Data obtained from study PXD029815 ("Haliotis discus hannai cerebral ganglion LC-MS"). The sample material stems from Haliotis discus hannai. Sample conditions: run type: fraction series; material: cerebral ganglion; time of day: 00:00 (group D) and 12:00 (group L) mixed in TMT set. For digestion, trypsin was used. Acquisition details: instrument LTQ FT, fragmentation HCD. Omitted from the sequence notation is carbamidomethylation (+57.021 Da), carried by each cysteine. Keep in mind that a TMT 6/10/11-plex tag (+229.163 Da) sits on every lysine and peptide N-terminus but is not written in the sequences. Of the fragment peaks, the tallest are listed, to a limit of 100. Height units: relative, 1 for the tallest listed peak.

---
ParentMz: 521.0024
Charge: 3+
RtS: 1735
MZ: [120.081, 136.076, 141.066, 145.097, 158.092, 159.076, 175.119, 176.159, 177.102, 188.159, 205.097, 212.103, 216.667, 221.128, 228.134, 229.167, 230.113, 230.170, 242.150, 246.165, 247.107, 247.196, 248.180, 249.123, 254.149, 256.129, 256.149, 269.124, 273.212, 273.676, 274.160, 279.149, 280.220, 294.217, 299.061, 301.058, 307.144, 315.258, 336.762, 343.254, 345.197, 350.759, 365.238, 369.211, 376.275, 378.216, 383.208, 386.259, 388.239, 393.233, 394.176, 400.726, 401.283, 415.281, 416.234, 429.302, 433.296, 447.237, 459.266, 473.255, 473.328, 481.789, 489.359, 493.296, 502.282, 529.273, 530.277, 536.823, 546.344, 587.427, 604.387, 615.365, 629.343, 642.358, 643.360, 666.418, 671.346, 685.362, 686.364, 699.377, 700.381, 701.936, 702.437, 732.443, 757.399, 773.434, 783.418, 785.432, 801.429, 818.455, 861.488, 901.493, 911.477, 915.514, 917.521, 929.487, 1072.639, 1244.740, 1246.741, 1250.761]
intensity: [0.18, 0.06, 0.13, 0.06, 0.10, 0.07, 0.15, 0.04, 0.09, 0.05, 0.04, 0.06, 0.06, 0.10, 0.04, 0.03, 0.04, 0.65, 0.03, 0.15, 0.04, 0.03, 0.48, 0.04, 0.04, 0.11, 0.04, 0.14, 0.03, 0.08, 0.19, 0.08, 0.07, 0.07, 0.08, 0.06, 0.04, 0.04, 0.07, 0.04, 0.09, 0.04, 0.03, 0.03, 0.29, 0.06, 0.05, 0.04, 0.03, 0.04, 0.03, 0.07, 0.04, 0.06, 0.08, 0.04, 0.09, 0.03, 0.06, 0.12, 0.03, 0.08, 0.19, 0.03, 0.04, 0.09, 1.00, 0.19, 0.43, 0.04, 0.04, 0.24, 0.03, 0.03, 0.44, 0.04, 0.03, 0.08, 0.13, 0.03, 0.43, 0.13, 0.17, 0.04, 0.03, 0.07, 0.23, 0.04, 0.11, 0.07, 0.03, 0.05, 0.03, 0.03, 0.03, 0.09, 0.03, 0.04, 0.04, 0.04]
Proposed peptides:
1) KLEENIK (very low, 30%)
2) something unlisted (medium, 70%)
Fragment annotation: 230.170 is tag ion, 294.217 is b1++, 350.759 is b2++, 376.275 is y1, 415.281 is b3++, 489.359 is y2, 536.823 is b5++, 587.427 is b1, 732.443 is y4, 861.488 is y5, 1072.639 is b5